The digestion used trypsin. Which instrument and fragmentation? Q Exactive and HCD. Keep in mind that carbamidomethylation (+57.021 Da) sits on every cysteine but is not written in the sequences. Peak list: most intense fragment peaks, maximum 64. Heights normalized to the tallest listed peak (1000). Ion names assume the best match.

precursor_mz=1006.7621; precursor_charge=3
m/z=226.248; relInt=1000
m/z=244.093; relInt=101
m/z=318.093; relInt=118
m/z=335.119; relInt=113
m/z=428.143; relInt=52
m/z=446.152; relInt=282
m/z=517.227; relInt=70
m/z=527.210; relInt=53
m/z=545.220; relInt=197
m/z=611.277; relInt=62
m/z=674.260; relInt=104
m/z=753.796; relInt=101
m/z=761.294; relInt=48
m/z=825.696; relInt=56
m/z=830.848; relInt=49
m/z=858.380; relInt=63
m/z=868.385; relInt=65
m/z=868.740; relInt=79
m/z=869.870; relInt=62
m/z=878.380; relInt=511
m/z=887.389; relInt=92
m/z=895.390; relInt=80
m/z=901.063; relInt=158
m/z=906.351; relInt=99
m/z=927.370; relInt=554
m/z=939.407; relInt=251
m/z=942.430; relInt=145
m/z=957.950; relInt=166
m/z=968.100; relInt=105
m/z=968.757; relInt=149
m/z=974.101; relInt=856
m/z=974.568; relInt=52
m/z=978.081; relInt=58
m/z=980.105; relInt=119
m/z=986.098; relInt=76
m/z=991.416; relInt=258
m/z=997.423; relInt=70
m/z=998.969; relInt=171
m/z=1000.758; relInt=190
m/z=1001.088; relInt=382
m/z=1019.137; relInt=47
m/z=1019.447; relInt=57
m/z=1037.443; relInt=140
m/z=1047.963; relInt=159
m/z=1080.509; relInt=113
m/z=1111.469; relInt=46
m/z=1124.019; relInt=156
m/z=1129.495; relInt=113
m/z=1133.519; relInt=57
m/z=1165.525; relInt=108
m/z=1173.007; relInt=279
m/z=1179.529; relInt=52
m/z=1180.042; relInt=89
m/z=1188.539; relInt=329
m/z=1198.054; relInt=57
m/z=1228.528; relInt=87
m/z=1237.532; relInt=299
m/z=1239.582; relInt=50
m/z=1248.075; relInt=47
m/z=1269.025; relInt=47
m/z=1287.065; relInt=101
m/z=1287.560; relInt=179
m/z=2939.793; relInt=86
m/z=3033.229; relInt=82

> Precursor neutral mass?
The calculation (m/z − 1.00728) × 3 returns 3017.264 Da.

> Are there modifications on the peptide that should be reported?
Yes. Modification list: phosphorylation on S16.

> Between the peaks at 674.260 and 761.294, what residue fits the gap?
The residue mass of serine (S) is 87.032, which matches the gap of 87.034.

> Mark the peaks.
611.28 = y5 | 868.39 = y7 | 997.42 = y8 | 753.80 = y12(2+) | 927.37 = y15(2+) | 991.42 = y16(2+) | 1047.96 = y17(2+) | 1129.50 = y18(2+) | 1173.01 = y19(2+) | 1237.53 = y20(2+) | 1287.07 = y21(2+) | 901.06 = y22(3+) | 939.41 = y23(3+) | 318.09 = b3 | 446.15 = b4 | 545.22 = b5 | 674.26 = b6 | 761.29 = b7 | 1037.44 = b9 | 1165.53 = b10 | 1269.03 = b21(2+) | 878.38 = y15-98(2+) | 942.43 = y16-98(2+) | 998.97 = y17-98(2+) | 1080.51 = y18-98(2+) | 1124.02 = y19-98(2+) | 1188.54 = y20-98(2+) | 1228.53 = y20-18(2+) | 428.14 = b4-18 | 527.21 = b5-18 | 906.35 = b8-18 | 517.23 = a5 | 974.10 = precursor-98(3+) | 1000.76 = precursor-18(3+) | 1001.09 = precursor-17(3+) | 244.09 = int. DQ | 1287.56 = y21(2+)+i

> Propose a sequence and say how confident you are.
SDDQVESYIKPSYGRS[+79.9663]EEQEEGSYR
Reliability: 90%
Competing matches: SDDQVESYIKPS[+79.9663]YGRSEEQEEGSYR, 5%
Localization is not certain.